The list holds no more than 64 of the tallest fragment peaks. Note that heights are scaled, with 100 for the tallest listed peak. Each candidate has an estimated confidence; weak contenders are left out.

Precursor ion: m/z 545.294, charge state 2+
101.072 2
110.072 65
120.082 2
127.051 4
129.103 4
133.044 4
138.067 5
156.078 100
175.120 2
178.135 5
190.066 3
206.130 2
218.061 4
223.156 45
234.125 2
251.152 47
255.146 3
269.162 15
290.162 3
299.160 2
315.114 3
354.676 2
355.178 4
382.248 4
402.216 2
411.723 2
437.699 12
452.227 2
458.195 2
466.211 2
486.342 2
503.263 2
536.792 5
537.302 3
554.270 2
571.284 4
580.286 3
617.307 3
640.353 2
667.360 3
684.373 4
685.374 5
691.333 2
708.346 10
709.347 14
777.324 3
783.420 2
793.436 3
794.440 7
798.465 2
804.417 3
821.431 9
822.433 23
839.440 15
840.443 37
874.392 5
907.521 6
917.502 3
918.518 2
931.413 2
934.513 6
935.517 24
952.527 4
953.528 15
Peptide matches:
1. HLGGSQQLLH, probability 99%
Modifications: none | Theoretical neutral mass: 1088.5727 Da | Cleavages seen: 7 of 9 | Protein: Semenogelin-1 (SEMG1, P04279) | Protein positions: 99-108 | Organism: Homo sapiens | Precursor neutral mass: 1088.573 Da | Termini: one end was not made by the enzyme
Peak identities: 101.072 [immonium Q] | 110.072 [immonium H] | 138.067 [y(1)-H2O] | 156.078 [y(1)] | 223.156 [a(2)] | 251.152 [b(2)] | 269.162 [y(2)] | 290.162 [b(3)-H2O] | 354.676 [b(7)^2+] | 382.248 [y(3)] | 402.216 [b(8)-H2O^2+] | 452.227 [b(5)] | 580.286 [b(6)] | 708.346 [b(7)] | 793.436 [a(8)] | 821.431 [b(8)] | 839.440 [y(8)] | 934.513 [b(9)] | 952.527 [y(9)]

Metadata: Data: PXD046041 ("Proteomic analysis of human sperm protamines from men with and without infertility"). Sample: Homo sapiens. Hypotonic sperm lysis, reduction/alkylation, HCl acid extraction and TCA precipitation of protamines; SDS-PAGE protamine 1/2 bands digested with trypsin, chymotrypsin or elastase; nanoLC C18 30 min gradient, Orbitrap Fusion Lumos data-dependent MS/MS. Sample details: material: sperm; extract: acid-extracted protamines, gel bands of protamine 1 and 2. The protease here was trypsin. Spectra were acquired on Orbitrap Fusion Lumos.